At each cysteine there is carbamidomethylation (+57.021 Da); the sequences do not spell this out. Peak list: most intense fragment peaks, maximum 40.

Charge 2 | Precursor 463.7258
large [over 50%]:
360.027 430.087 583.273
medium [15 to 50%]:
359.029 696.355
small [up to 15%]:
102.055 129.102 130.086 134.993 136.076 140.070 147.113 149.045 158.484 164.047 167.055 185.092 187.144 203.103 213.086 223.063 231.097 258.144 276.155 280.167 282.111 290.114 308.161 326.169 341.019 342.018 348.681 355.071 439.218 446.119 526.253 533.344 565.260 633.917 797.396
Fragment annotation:
y5 583.273
y6 696.355
b2-H2O 213.086
y4 526.253
y2 276.155
y1 147.113
y3 439.218
y1-NH3 130.086
a2 203.103
imm(Y) 136.076
y2-H2O 258.144
y1-H2O 129.102
y5-H2O 565.260
y6++ 348.681
b2 231.097
a1 102.055
b3-H2O 326.169
y7 797.396
Suggested sequence: ETLGSYEK - secure
Chemical formula: C40H63N9O16
Precursor error: -2.4 ppm
Bond coverage: 7 of 7
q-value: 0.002
From protein: Putative glycosyltransferase WbbK (wbbK, P37751)
Location: 310-317
Organism: Escherichia coli
Stretches of unproven order: none

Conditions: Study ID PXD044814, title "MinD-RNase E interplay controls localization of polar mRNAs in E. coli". organism=Escherichia coli. Minicells purified and lysed; anti-GFP pull-down of MS2-GFP-bound mRNA-protein complexes; on-bead trypsin digestion, C18 stage tips; nano-UPLC (Easy-nLC1000) 240-min gradient on Q Exactive Plus, HCD; MaxQuant/Perseus analysis. Sample details: strain: chi1488 (minicell-producing); material: minicells (cell poles); extract: anti-GFP pull-down of MS2-GFP-bound RNA, on-bead tryptic digest. Cleavage enzyme: trypsin. The instrument was Q Exactive Plus. The peak lists were processed by MaxQuant, which moves fragments of known charge to their 1+ m/z.